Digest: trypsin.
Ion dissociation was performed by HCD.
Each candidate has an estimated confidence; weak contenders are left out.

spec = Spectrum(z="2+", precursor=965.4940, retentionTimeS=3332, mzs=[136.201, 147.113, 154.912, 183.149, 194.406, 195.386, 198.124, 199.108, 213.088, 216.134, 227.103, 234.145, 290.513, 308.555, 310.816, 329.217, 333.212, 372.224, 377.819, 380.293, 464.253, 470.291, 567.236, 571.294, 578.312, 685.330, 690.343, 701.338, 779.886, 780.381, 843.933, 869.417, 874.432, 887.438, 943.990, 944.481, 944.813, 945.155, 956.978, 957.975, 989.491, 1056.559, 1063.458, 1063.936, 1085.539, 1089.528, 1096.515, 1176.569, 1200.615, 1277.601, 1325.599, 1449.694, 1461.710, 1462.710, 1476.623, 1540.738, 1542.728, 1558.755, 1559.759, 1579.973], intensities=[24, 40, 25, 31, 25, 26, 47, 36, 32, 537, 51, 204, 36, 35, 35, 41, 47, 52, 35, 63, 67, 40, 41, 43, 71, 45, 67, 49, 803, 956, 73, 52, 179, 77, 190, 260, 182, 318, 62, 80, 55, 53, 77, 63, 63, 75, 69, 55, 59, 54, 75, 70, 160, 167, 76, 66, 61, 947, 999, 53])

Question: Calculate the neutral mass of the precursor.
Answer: 1928.973 Da, obtained as 2 × (m/z − 1.00728).

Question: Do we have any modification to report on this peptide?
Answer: Yes. Present: carbamylation on the N-terminus.

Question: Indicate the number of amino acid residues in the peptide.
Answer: It has 17 residues.

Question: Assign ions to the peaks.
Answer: 147.113 (y1 +K), 234.145 (y2 +S), 333.212 (y3 +V), 464.253 (y4 +M), 690.343 (y6 +PE), 874.432 (y8 +PS), 1089.528 (y10 +TN), 1461.710 (y13 +PFQ), 1558.755 (y14 +P), 779.886 (y14²⁺), 843.933 (y15²⁺ +K), 887.438 (y16²⁺ +S), 372.224 (b3 +[Carbamyl]-LSK), 1056.559 (b9), 1540.738 (y14-H2O), 1449.694 (b13-NH3), 216.134 (a2), 956.978 (precursor-NH3²⁺), 199.108 (internal PE-CO), 227.103 (internal PE), 685.330 (internal PPFQTN), 780.381 (y14²⁺ isotope), 1462.710 (y13 isotope), 1559.759 (y14 isotope)

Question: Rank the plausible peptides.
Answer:
1. [Carbamyl]-LSKPPFQTNPSPEMVSK, 0.99

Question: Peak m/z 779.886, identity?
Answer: What appears at m/z 779.886 is y14²⁺, namely the last 14 residues (PPFQTNPSPEMVSK), charge 2+.